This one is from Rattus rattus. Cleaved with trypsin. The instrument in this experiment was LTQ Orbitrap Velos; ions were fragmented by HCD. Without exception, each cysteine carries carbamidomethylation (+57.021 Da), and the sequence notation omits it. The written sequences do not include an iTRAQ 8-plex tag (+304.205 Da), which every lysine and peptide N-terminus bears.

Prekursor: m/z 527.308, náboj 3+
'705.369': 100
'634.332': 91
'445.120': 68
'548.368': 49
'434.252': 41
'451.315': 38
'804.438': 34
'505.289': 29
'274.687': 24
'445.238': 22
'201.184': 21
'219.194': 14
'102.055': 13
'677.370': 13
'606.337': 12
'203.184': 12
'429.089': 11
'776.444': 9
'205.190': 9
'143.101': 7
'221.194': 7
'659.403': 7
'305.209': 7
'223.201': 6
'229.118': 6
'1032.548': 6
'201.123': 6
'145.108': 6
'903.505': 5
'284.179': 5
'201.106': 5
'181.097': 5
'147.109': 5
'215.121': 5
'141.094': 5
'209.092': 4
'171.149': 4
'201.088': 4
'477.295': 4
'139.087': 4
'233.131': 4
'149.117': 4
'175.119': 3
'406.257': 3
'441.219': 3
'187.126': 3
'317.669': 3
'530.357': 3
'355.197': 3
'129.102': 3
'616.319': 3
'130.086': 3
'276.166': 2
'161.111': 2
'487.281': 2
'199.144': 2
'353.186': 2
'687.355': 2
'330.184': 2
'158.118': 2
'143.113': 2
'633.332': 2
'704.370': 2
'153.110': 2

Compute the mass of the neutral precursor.
Computed: 1578.902 Da. Method: (m/z − 1.00728) × 3.

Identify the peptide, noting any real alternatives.
EAEAVVEPK
Confidence: 99%

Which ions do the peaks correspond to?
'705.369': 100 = b(4)
'634.332': 91 = b(3)
'445.120': 68 = none
'548.368': 49 = y(2)
'434.252': 41 = b(1)
'451.315': 38 = y(1)
'804.438': 34 = b(5)
'505.289': 29 = b(2)
'274.687': 24 = y(2)(2+)
'445.238': 22 = none
'201.184': 21 = none
'219.194': 14 = none
'102.055': 13 = imm(E)
'677.370': 13 = a(4)
'606.337': 12 = a(3)
'203.184': 12 = none
'429.089': 11 = none
'776.444': 9 = a(5)
'205.190': 9 = none
'143.101': 7 = none
'221.194': 7 = none
'659.403': 7 = y(3)-H2O
'305.209': 7 = cleaved tag
'223.201': 6 = none
'229.118': 6 = internal VE
'1032.548': 6 = b(7)
'201.123': 6 = internal VE-CO
'145.108': 6 = none
'903.505': 5 = b(6)
'284.179': 5 = none
'201.106': 5 = none
'181.097': 5 = none
'147.109': 5 = none
'215.121': 5 = none
'141.094': 5 = none
'209.092': 4 = none
'171.149': 4 = internal VV-CO
'201.088': 4 = internal AE
'477.295': 4 = a(2)
'139.087': 4 = none
'233.131': 4 = none
'149.117': 4 = none
'175.119': 3 = none
'406.257': 3 = a(1)
'441.219': 3 = none
'187.126': 3 = none
'317.669': 3 = none
'530.357': 3 = y(2)-H2O
'355.197': 3 = none
'129.102': 3 = none
'616.319': 3 = b(3)-H2O
'130.086': 3 = none
'276.166': 2 = none
'161.111': 2 = none
'487.281': 2 = b(2)-H2O
'199.144': 2 = internal VV
'353.186': 2 = none
'687.355': 2 = b(4)-H2O
'330.184': 2 = none
'158.118': 2 = none
'143.113': 2 = none
'633.332': 2 = none
'704.370': 2 = none
'153.110': 2 = none

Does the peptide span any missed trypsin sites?
Count: 0.

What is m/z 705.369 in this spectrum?
m/z 705.369, ion b(4), the first 4 residues (EAEA), charge 1+.

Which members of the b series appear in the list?
b1, b2, b3, b4, b5, b6 and b7.

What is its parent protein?
Peptidylglycine alpha-amidating monooxygenase (Pam, P14925, Rattus norvegicus), residues 832 to 840.